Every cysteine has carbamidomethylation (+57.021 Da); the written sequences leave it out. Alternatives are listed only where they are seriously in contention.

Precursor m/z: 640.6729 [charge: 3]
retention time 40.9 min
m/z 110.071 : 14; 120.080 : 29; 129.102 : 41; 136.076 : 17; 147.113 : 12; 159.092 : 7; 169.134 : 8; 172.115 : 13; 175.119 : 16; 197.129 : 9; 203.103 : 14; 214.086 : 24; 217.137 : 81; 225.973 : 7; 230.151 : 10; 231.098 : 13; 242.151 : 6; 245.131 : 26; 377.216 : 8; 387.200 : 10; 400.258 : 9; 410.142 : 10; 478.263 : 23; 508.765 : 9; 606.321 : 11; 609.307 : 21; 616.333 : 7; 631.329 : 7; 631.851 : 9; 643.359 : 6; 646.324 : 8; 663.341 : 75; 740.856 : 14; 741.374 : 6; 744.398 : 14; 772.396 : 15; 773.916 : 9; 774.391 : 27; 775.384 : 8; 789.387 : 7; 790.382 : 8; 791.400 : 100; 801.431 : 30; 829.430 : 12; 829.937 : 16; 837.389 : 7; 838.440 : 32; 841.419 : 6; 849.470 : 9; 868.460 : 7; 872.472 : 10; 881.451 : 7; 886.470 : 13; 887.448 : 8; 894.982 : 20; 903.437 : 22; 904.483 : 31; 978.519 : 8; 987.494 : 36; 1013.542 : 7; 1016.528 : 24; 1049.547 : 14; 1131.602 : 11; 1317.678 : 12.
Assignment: MLETKWNLLQGQTTTR
Match probability: 0.99
Alternatives: none
Modifications: none
Calculated mass: 1918.9935 Da
Backbone bonds with an ion: 13 of 15
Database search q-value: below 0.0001
Measured neutral mass: 1918.997 Da
Residues the ladder does not order: T4-K5
Interpreted peaks: 791.400 y(7) | 217.137 a(2) | 663.341 y(6) | 838.440 y(14)++ | 904.483 y(8) | 245.131 b(2) | 1016.528 b(8) | 478.263 y(4) | 903.437 b(7) | 894.982 y(15)++ | 175.119 y(1) | 829.937 y(14)-NH3++ | 772.396 b(13)++ | 203.103 int(TT) | 231.098 int(ET) | 886.470 y(8)-H2O | 829.430 y(14)-H2O++ | 1317.678 y(11) | 606.321 y(5) | 1131.602 y(10) | 387.200 y(7)-H2O++ | 230.151 int(TK) | 773.916 y(13)++ | 508.765 b(8)++ | 646.324 y(6)-NH3 | 887.448 y(8)-NH3 | 377.216 y(3) | 789.387 b(6) | 159.092 imm W | 242.151 int(LQ)

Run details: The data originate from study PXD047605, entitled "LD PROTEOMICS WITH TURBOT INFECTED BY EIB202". Organism(s): Scophthalmus maximus. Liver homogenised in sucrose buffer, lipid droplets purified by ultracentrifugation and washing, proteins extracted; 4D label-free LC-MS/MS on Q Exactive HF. Recorded for this sample: material: liver lipid droplets; time: 48 hours post-injection; treatment: PBS injection (control). Proteolysis was carried out with trypsin. Run on Q Exactive HF, fragmented with HCD.